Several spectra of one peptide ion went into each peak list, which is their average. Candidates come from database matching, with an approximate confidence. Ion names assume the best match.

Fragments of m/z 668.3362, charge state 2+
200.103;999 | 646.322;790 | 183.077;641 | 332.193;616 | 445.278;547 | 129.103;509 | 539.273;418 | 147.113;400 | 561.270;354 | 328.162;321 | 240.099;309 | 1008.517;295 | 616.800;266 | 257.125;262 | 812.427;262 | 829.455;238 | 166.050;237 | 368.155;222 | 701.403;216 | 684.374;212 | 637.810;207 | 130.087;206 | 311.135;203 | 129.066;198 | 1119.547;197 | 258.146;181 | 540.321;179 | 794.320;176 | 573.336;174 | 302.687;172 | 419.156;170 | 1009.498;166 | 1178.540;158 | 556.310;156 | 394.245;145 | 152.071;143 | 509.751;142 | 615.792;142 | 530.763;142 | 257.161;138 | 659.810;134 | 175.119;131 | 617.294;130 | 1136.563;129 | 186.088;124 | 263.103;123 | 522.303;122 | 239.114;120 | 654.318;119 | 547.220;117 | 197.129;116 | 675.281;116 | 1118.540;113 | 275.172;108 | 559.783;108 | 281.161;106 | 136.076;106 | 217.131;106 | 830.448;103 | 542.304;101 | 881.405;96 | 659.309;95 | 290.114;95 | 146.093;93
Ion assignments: 129.103 -> y1-18; 130.087 -> y1-17; 136.076 -> Y immonium; 147.113 -> y1; 183.077 -> b2-17; 186.088 -> GQ internal; 200.103 -> b2; 257.125 -> QQ internal; 257.161 -> y2-18; 258.146 -> y2-17; 275.172 -> y2; 311.135 -> b3-17; 328.162 -> b3; 332.193 -> y3; 445.278 -> y4; 556.310 -> y5-17; 573.336 -> y5; 684.374 -> y6-17; 812.427 -> y7-17; 829.455 -> y7; 830.448 -> y7 13C; 1008.517 -> y8; 1119.547 -> y9-17; 1136.563 -> y9
Suggested sequence: AQQY(+15.99)QQQLGQK - 0.99
Elemental formula: C56H90N18O20
Calculated mass: 1334.6579 Da
Protein: Endolytic peptidoglycan transglycosylase RlpA (rlpA, P10100)
Location: 304-314

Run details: Sample species: Escherichia coli. Fragmentation = HCD.